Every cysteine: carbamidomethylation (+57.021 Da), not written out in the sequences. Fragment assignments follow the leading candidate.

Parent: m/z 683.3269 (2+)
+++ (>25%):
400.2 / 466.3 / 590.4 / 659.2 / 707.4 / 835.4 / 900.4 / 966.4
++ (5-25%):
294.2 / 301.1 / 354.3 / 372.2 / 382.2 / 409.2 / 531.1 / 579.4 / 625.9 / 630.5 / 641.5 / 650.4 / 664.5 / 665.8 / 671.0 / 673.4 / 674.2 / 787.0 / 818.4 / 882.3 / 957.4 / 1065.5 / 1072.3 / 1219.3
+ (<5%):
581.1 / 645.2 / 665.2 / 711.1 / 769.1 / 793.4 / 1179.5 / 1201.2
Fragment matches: 294.2 -> y2, 409.2 -> y3, 466.3 -> y4, 579.4 -> y5, 650.4 -> y6, 707.4 -> y7, 354.3 -> y7(2+), 835.4 -> y8, 966.4 -> y9, 1065.5 -> y10, 1179.5 -> y12, 590.4 -> y12(2+), 625.9 -> y13(2+), 301.1 -> b4, 400.2 -> b5, 531.1 -> b6, 659.2 -> b7, 900.4 -> b10, 957.4 -> b11, 818.4 -> y8-NH3, 382.2 -> b5-H2O, 372.2 -> a5, 674.2 -> p-H2O(2+)
Best match: DAGGVMQGALGDFK
Conf.: 99%
Also possible: none close
Modifications: none; Elemental formula: C58H92N16O20S; Theoretical neutral mass: 1364.6395 Da; Precursor mass error: -0.1 ppm; Share of listed intensity explained: 78%; Source protein: Spider silk-constituting element SpiCE-NMa1 (SpiCE-NMa1, A0A8X6R2I0); Position in protein: 58-71; Species: Nephila pilipes; Observed mass: 1364.639 Da; Residues the ladder does not order: F13-K14

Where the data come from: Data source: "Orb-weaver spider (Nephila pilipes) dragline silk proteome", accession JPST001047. Source species: Nephila pilipes. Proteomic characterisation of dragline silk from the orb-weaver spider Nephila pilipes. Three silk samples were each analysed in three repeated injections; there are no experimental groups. Sample conditions: material: dragline silk. The digest was prepared with trypsin. The measurements were made on LTQ Orbitrap. Fragments were measured at unit resolution, so match them within 0.5 m/z.